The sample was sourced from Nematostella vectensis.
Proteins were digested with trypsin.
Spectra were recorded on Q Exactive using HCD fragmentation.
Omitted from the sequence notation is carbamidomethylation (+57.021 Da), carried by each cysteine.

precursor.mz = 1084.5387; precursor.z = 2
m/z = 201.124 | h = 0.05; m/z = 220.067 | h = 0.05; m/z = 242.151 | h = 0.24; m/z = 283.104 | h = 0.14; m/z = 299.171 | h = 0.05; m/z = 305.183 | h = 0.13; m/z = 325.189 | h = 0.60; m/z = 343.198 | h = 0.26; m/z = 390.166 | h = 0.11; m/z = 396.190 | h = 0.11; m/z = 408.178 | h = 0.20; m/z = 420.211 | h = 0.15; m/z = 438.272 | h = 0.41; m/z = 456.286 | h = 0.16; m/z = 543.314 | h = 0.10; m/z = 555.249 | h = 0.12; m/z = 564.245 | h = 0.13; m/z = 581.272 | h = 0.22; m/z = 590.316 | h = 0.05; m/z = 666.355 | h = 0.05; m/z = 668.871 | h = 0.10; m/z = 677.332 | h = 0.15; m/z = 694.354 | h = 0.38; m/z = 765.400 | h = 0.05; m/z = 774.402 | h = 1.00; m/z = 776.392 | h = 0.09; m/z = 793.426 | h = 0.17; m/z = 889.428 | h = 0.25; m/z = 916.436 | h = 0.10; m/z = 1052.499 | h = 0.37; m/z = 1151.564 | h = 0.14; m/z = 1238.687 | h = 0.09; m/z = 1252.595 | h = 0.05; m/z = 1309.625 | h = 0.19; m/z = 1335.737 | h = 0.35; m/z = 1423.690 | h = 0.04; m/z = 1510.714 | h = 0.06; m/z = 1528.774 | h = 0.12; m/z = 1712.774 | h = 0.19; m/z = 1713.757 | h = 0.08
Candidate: [+43.0058]-VVTLSDSNGTVYDPSGIDSAK
Assignment confidence: 90%
Also possible: none
Modified residues: carbamylation on the N-terminus
Elemental formula: C91H146N24O37
Precursor mass error: +16.0 ppm
Bonds covered: 15 of 20
Observed mass: 2167.063 Da
Labelled peaks: 201.12 -> y2-NH3, 242.15 -> b2, 305.18 -> y3, 325.19 -> b3-H2O, 343.20 -> b3, 420.21 -> y4, 438.27 -> b4-H2O, 456.29 -> b4, 543.31 -> b5, 590.32 -> y6, 774.40 -> y8, 889.43 -> y9, 916.44 -> b9, 1052.50 -> y10, 1151.56 -> y11, 1252.60 -> y12, 1309.63 -> y13, 1423.69 -> y14, 1510.71 -> y15, 1712.77 -> y17